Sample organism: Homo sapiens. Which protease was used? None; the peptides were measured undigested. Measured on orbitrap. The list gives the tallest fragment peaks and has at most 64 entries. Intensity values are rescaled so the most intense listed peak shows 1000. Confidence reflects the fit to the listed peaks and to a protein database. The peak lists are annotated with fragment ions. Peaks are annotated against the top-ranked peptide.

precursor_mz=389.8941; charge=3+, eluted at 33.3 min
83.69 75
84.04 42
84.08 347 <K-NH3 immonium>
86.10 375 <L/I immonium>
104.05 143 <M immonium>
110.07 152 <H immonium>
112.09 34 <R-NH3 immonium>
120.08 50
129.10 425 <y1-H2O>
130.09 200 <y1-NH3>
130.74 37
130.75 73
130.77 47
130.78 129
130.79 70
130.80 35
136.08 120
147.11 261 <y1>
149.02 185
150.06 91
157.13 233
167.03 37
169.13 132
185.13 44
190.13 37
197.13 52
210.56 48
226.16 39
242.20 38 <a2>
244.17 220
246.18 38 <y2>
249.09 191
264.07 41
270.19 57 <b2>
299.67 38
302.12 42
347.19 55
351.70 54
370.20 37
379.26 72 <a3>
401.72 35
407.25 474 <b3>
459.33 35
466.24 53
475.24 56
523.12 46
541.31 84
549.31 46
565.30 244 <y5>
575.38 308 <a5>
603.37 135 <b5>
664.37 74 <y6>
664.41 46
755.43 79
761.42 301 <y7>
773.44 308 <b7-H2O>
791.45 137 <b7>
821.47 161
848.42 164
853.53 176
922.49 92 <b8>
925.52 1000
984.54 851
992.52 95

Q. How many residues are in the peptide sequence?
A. Its length is 10 residues.

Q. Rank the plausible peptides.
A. RIHPVSTMVK [0.99]